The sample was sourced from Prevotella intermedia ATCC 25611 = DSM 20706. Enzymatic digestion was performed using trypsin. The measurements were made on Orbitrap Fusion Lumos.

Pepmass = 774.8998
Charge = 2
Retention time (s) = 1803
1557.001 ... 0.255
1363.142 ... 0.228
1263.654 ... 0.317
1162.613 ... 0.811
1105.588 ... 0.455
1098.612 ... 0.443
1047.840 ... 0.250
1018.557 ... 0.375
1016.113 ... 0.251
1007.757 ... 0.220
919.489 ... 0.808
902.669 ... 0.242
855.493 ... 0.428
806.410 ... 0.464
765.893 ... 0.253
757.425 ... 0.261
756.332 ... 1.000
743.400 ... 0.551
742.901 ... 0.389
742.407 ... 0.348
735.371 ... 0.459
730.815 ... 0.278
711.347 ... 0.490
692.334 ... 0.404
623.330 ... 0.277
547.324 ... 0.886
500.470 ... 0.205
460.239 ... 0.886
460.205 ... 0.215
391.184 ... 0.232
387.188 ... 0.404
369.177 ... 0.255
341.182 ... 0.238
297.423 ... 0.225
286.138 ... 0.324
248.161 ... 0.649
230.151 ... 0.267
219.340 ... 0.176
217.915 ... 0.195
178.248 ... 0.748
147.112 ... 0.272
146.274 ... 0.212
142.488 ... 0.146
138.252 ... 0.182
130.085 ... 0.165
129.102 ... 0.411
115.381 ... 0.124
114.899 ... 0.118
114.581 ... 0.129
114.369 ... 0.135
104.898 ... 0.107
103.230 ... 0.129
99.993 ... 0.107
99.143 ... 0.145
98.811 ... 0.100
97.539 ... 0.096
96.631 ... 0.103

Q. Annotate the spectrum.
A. y1 147.11, y2 248.16, y4 460.24, y6 735.37, y7 806.41, y8 919.49, y9 1018.56, y10 1105.59, y11 1162.61, y12 1263.65, b3 286.14, b4 387.19, b8 743.40, y1-H2O 129.10, y1-NH3 130.09, y2-H2O 230.15, y7-CH4SO 742.41, y8-CH4SO 855.49, y11-CH4SO 1098.61, y12-H2O 2+ 623.33, b4-H2O 369.18, parent-CH4SO 2+ 742.90, parent-H2O 2+ 765.89, int KPD 341.18

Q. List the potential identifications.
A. GDLTGSVLAM(ox)KPDTK
Reliability: 99%